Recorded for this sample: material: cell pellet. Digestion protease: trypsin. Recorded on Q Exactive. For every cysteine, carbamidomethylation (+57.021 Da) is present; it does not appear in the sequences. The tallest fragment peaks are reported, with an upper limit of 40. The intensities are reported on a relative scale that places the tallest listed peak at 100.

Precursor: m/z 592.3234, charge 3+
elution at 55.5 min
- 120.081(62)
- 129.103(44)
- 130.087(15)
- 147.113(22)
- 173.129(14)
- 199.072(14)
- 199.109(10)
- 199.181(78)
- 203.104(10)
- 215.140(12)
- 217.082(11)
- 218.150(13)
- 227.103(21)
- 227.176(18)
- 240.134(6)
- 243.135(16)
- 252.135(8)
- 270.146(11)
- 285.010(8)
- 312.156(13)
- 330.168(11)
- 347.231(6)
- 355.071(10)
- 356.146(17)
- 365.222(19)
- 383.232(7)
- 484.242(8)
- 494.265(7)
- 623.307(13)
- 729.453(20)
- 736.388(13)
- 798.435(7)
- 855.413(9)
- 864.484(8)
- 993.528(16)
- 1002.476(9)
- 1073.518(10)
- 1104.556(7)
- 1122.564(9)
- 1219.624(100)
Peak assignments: 147.113 y1 | 218.150 y2 | 365.222 y3 | 494.265 y4 | 623.307 y5 | 312.156 y5²⁺ | 736.388 y6 | 864.484 y7 | 993.528 y8 | 1122.564 y9 | 1219.624 y10 | 227.176 b2 | 129.103 y1-H2O | 130.087 y1-NH3 | 1104.556 y9-H2O | 199.181 a2 | 199.072 int(ES-H2O) | 199.109 int(PE-CO) | 215.140 int(LE-CO) | 217.082 int(ES) | 227.103 int(PE) | 243.135 int(LE) | 330.168 int(LES) | 356.146 int(PEE) | 484.242 int(PEEK) | 120.081 imm(F)
Rank 1: LLESLPEEKIEEFAK
Estimated confidence: 0.99
Modifications: none; Precursor mass error: +4.7 ppm; Explained intensity: 81%; Backbone bonds with an ion: 11 of 14; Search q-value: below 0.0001; Protein: Uncharacterized protein (FUT82_10830, A0A0B7GVH1)